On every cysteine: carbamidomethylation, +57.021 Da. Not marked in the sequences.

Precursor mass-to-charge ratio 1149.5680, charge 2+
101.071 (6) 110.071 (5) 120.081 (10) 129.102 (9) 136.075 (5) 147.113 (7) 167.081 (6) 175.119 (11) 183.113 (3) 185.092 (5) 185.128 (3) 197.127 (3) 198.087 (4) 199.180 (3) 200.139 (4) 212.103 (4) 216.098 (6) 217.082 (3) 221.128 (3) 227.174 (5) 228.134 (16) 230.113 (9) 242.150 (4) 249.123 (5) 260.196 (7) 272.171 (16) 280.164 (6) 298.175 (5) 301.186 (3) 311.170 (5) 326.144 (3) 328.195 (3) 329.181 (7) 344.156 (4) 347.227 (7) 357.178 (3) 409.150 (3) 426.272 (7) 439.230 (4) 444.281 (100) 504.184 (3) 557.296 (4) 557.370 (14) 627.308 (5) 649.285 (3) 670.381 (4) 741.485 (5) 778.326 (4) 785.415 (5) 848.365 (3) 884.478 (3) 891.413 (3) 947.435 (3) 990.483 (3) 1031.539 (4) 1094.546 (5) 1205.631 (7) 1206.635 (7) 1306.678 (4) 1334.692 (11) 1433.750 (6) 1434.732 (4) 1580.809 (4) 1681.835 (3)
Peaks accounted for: y1 147.11, y2 260.20, y3 347.23, y4 444.28, y5 557.37, y7 741.49, y11 1205.63, y12 1334.69, y13 1433.75, y14 1580.81, b2 228.13, b3 329.18, y1-H2O 129.10, y4-H2O 426.27, b3-H2O 311.17, b4-H2O 439.23, b7-NH3 848.37, b8-NH3 947.44, a2 200.14, a3 301.19, PS-H2O internal 167.08, PS internal 185.09, AL internal 185.13, NT-H2O internal 198.09, LI-CO internal 199.18, TQ-H2O internal 212.10, NT internal 216.10, ES internal 217.08, TF-CO internal 221.13, LI internal 227.17, TQ internal 230.11, TF internal 249.12, IPS-H2O internal 280.16, IPS internal 298.18, NTQ-H2O internal 326.14, NTQ internal 344.16, CTF internal 409.15, NTQC internal 504.18, immonium Q 101.07, immonium F 120.08, y11 13C 1206.64
Best candidate: INTQCTFVESDFDALIPSLK
How sure: 0.99
Monoisotopic mass: 2297.1249 Da | Bond coverage: 12 of 19 | Precursor neutral mass: 2297.121 Da | Residues whose order the peaks leave open: I1-N2, Q4-T6, S10-D13, A14-L15

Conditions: Digestion of the proteins employed trypsin. Instrument and fragmentation method: Q Exactive HF, HCD.